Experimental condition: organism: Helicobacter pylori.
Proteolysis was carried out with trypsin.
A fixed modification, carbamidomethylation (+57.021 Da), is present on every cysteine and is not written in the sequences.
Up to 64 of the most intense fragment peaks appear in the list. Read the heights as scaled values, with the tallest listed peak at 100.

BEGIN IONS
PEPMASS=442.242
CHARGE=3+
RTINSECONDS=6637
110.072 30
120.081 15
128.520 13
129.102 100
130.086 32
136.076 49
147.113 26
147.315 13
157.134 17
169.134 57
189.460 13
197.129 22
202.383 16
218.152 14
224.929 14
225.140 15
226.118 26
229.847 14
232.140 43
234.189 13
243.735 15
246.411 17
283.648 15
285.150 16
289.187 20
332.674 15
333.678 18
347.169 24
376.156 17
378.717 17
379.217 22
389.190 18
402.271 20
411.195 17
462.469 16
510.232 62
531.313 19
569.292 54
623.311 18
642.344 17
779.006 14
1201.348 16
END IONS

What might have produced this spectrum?
PVKEDPQELAAK [confident]

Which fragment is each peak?
129.102 [y1-H2O], 169.134 [a2], 569.292 [b5], 130.086 [y1-NH3], 147.113 [y1], 197.129 [b2], 402.271 [y4], 289.187 [y3], 531.313 [y5], 389.190 [b7-NH3^2], 333.678 [b6^2], 378.717 [y7^2], 642.344 [y6-NH3], 285.150 [b5^2], 218.152 [y2]

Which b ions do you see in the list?
b2, b5 and b6.

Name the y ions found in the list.
y1, y2, y3, y4, y5 and y7.

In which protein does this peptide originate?
Peptidase S41 (B0X56_03870, A0ABD6QXG8, Helicobacter pylori), residues 36 to 47 (other genes whose proteins hold it: 33).